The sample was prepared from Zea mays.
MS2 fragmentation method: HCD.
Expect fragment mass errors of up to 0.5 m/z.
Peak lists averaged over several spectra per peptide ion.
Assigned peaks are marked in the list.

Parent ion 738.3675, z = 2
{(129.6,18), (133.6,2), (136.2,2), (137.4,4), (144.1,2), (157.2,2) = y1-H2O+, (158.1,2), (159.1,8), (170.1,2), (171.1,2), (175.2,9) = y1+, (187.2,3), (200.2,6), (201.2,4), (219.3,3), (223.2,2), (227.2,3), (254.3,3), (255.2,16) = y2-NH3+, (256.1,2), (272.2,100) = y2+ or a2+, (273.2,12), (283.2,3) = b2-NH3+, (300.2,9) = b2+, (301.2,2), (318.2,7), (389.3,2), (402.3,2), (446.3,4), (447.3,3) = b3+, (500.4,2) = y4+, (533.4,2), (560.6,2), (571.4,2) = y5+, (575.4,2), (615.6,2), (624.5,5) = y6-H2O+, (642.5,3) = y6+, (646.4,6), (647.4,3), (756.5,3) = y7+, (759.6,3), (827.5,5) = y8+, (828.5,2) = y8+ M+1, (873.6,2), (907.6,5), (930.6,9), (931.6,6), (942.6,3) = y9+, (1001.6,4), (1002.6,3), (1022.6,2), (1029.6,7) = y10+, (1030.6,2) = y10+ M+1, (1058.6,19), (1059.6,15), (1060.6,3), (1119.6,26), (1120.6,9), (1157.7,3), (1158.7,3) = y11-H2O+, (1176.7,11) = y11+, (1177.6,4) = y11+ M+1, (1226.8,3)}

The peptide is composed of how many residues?
Length: 13 residues.

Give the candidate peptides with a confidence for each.
1) WLFSDANAALDPR, 0.99

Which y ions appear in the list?
y1, y4, y5, y6, y7, y8, y9, y10 and y11.

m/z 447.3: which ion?
The ion observed at m/z 447.3 is b3+. It represents the first 3 residues (WLF), charge 1+.

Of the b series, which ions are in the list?
b2 and b3.